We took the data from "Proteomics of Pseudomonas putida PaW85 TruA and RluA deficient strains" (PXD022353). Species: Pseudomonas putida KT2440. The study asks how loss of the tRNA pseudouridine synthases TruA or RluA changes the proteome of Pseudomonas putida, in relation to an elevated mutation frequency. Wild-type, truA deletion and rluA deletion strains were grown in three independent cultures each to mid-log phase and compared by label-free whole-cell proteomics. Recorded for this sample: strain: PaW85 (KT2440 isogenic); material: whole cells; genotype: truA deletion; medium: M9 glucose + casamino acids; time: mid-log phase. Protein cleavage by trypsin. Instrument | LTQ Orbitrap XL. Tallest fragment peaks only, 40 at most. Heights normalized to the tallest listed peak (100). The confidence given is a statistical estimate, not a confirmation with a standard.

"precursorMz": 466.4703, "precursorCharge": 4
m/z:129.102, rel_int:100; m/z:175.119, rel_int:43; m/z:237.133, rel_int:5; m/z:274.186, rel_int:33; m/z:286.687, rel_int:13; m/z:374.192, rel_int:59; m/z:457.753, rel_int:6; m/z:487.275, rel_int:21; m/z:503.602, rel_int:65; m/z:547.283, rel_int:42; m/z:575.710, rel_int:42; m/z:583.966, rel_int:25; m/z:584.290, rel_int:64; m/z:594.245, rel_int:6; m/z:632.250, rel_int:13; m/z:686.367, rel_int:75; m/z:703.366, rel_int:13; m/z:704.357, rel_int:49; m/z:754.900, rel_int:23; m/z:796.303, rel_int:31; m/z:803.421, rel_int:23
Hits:
1. VHHIIIC[Carbamidomethyl]GHSDC[Carbamidomethyl]GAMR - 99%
Modifications: carbamidomethylation on C7 and carbamidomethylation on C12 | Elemental formula: C76H123N27O22S3 | Calculated monoisotopic mass: 1861.8498 Da | Matched intensity: 29% | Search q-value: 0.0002 | Protein match: Carbonic anhydrase (cynT, Q88RM9) | Position in protein: 111-126 | Neutral mass: 1861.852 Da | Residues whose order the peaks leave open: V1-H2, C7-H9, S10-D11, C12-M15
Explained peaks: 175.119: y1+; 594.245: y5+; 796.303: y7+; 575.710: y10++; 632.250: y11++; 237.133: b2+; 374.192: b3+; 487.275: b4+